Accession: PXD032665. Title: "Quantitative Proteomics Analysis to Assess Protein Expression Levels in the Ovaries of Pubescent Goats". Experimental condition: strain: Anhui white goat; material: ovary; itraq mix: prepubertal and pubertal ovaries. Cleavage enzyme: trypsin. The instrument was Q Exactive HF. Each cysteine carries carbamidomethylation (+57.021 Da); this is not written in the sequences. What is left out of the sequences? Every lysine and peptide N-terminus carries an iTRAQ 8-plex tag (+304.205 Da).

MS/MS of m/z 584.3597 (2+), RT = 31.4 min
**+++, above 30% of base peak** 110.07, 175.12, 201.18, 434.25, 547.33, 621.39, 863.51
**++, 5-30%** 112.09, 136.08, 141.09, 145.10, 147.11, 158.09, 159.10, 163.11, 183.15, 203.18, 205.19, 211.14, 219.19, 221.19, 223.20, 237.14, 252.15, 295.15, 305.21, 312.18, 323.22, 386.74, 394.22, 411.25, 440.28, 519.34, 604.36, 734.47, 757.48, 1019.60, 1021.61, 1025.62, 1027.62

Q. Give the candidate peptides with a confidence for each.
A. EIPIVHR (90%) / ELPIVHR (10%)
The I/L forms fit the peaks equally well.

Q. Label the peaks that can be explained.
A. y1 (175.12); y2 (312.18); y3 (411.25); y5 (621.39); y6 (734.47); b1 (434.25); b2 (547.33); b4 (757.48); y1-NH3 (158.09); y2-NH3 (295.15); y3-NH3 (394.22); y5-NH3 (604.36); a2 (519.34); IP-CO internal (183.15); IP internal (211.14); VH internal (237.14); imm(H) (110.07); imm(R-NH3) (112.09)

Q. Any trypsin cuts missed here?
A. Count: 0.

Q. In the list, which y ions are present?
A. y1, y2, y3, y5 and y6.

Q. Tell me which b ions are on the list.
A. b1, b2 and b4.

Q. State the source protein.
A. Signal peptidase complex catalytic subunit SEC11 (A0A8C2SHL6), residues 91 to 97; number of other genes with the same peptide: 6.